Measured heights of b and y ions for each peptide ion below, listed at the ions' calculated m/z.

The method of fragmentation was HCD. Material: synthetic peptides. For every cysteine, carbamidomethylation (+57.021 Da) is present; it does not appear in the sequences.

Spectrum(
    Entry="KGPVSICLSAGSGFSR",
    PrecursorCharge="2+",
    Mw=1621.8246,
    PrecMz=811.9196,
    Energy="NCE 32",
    peaks=[(1494.737, 32, "y15"), (1448.720, 4, "b15"), (1437.715, 5, "y14"), (1340.663, 14, "y13"), (1241.594, 100, "y12"), (1214.620, 3, "b13"), (1154.562, 40, "y11"), (1041.478, 92, "y10"), (1013.545, 3, "b10"), (942.508, 3, "b9"), (881.448, 29, "y9"), (855.476, 3, "b8"), (768.363, 45, "y8"), (747.872, 5, "y15^2+"), (742.392, 3, "b7"), (719.361, 19, "y14^2+"), (681.331, 18, "y7"), (610.294, 16, "y6"), (582.361, 8, "b6"), (553.273, 7, "y5"), (469.277, 4, "b5"), (466.241, 4, "y4"), (382.245, 11, "b4"), (262.151, 3, "y2"), (186.124, 7, "b2"), (175.119, 18, "y1")]
)

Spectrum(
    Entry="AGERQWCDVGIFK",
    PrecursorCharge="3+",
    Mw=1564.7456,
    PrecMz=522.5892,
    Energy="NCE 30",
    peaks=[(1159.495, 6, "b10"), (1024.492, 4, "y8"), (1003.405, 21, "b8"), (888.378, 3, "b7"), (838.413, 43, "y7"), (747.862, 100, "y12^2+"), (728.347, 38, "b6"), (719.351, 41, "y11^2+"), (710.327, 9, "b12^2+"), (678.382, 84, "y6"), (654.830, 21, "y10^2+"), (580.251, 1, "b10^2+"), (563.355, 51, "y5"), (551.740, 1, "b9^2+"), (542.268, 40, "b5"), (502.206, 20, "b8^2+"), (464.287, 81, "y4"), (444.693, 12, "b7^2+"), (419.710, 9, "y7^2+"), (414.210, 14, "b4"), (407.265, 7, "y3"), (364.677, 23, "b6^2+"), (294.181, 72, "y2"), (282.181, 1, "y5^2+"), (271.638, 1, "b5^2+"), (258.108, 3, "b3"), (147.113, 24, "y1"), (129.066, 18, "b2")]
)

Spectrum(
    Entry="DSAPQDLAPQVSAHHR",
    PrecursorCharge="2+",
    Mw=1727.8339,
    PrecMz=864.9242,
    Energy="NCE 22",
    peaks=[(1554.729, 7, "b15"), (1358.692, 5, "y12"), (1230.634, 10, "y11"), (1115.607, 20, "y10"), (1023.474, 4, "b10"), (1002.523, 28, "y9"), (931.486, 80, "y8"), (807.411, 65, "y15^2+"), (798.363, 24, "b8"), (763.895, 14, "y14^2+"), (728.376, 100, "y13^2+"), (727.326, 8, "b7"), (706.374, 5, "y6"), (614.242, 9, "b6"), (607.306, 11, "y5"), (558.307, 6, "y10^2+"), (312.178, 11, "y2"), (175.119, 11, "y1")]
)

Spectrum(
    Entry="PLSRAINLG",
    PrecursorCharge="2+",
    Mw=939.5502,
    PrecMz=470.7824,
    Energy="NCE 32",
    peaks=[(843.505, 35, "y8"), (752.441, 100, "b7"), (730.421, 50, "y7"), (643.389, 2, "y6"), (638.398, 21, "b6"), (525.314, 8, "b5"), (454.277, 4, "b4"), (433.266, 3, "b8^2+"), (376.724, 50, "b7^2+"), (319.703, 12, "b6^2+"), (303.166, 1, "y3"), (263.161, 4, "b5^2+"), (227.642, 1, "b4^2+"), (211.144, 8, "b2"), (189.123, 15, "y2")]
)

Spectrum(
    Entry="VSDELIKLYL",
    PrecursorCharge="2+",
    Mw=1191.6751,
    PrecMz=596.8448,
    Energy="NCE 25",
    peaks=[(1093.614, 75, "y9"), (1061.588, 66, "b9"), (1006.582, 93, "y8"), (898.524, 100, "b8"), (762.512, 39, "y6"), (657.345, 29, "b6"), (649.428, 81, "y5"), (544.261, 53, "b5"), (536.344, 88, "y4"), (302.135, 24, "b3"), (295.165, 62, "y2"), (187.108, 58, "b2"), (132.102, 59, "y1")]
)

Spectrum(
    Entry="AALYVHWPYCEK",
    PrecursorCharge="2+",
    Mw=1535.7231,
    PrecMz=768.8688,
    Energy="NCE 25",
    peaks=[(1394.656, 3, "y10"), (1390.625, 8, "b11"), (1281.572, 16, "y9"), (1261.582, 8, "b10"), (1118.509, 38, "y8"), (1101.552, 8, "b9"), (1019.440, 87, "y7"), (882.381, 81, "y6"), (841.436, 47, "b7"), (733.350, 15, "y11^2+"), (697.832, 41, "y10^2+"), (696.302, 100, "y5"), (655.356, 49, "b6"), (641.290, 36, "y9^2+"), (599.249, 8, "y4"), (559.758, 11, "y8^2+"), (518.297, 22, "b5"), (510.224, 21, "y7^2+"), (436.186, 15, "y3"), (419.229, 38, "b4"), (276.155, 9, "y2"), (256.166, 38, "b3"), (147.113, 13, "y1"), (143.081, 3, "b2")]
)

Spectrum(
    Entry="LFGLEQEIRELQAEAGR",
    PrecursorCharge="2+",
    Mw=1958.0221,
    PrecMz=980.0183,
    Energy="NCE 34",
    peaks=[(1784.918, 11, "b16"), (1656.859, 40, "b14"), (1527.817, 11, "b13"), (1456.779, 14, "b12"), (1328.721, 13, "b11"), (1215.637, 13, "b10"), (1142.628, 7, "y10"), (1086.594, 11, "b9"), (923.476, 10, "y16^2+"), (873.442, 35, "y8"), (864.452, 5, "b15^2+"), (849.942, 23, "y15^2+"), (821.431, 8, "y14^2+"), (817.409, 13, "b7"), (764.889, 8, "y13^2+"), (744.400, 44, "y7"), (728.893, 7, "b12^2+"), (700.368, 95, "y12^2+"), (688.366, 5, "b6"), (636.339, 12, "y11^2+"), (631.316, 26, "y6"), (608.322, 5, "b10^2+"), (571.817, 64, "y10^2+"), (560.308, 9, "b5"), (515.275, 9, "y9^2+"), (503.257, 21, "y5"), (432.220, 18, "y4"), (431.265, 6, "b4"), (318.181, 80, "b3"), (303.178, 100, "y3"), (261.160, 33, "b2"), (232.140, 15, "y2"), (175.119, 53, "y1")]
)

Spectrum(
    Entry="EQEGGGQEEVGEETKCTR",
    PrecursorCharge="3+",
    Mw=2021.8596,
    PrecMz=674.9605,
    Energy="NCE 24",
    peaks=[(1079.515, 1, "y9"), (980.447, 4, "y8"), (883.386, 77, "y16^2+"), (818.865, 100, "y15^2+"), (790.354, 38, "y14^2+"), (761.844, 35, "y13^2+"), (733.333, 11, "y12^2+"), (669.304, 42, "y11^2+"), (665.340, 3, "y5"), (604.782, 14, "y10^2+"), (558.215, 1, "b6"), (540.261, 11, "y9^2+"), (490.727, 20, "y8^2+"), (436.197, 1, "y3"), (397.695, 1, "y6^2+"), (387.151, 3, "b3"), (258.108, 10, "b2")]
)

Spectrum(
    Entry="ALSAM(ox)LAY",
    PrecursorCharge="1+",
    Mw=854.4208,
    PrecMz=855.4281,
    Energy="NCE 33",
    peaks=[(674.354, 11, "b7"), (603.317, 24, "b6"), (513.238, 8, "y4"), (490.233, 100, "b5"), (343.198, 38, "b4"), (272.160, 23, "b3"), (253.118, 6, "y2"), (185.128, 29, "b2"), (182.081, 5, "y1")]
)

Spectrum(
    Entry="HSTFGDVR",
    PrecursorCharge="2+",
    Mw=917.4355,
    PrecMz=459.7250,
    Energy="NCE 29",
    peaks=[(781.384, 77, "y7"), (694.352, 45, "y6"), (645.263, 21, "b6"), (593.304, 18, "y5"), (446.236, 7, "y4"), (326.146, 2, "b3"), (274.187, 100, "y2"), (225.098, 44, "b2"), (175.119, 24, "y1")]
)

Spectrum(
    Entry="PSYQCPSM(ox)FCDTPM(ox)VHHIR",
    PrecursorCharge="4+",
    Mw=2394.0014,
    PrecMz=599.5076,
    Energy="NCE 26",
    peaks=[(1121.552, 4, "y9"), (1114.433, 4, "b9"), (967.365, 18, "b8"), (905.477, 13, "y7"), (831.863, 4, "y13^2+"), (820.329, 11, "b7"), (788.347, 35, "y12^2+"), (714.829, 100, "y11^2+"), (641.295, 86, "y10^2+"), (640.605, 15, "y15^3+"), (636.245, 53, "b5"), (587.262, 73, "y14^3+"), (561.280, 41, "y9^2+"), (525.900, 18, "y12^3+"), (503.766, 28, "y8^2+"), (476.889, 26, "y11^3+"), (476.214, 26, "b4"), (453.242, 28, "y7^2+"), (427.866, 9, "y10^3+"), (425.262, 13, "y3"), (348.155, 5, "b3"), (288.203, 3, "y2"), (185.092, 9, "b2"), (175.119, 5, "y1")]
)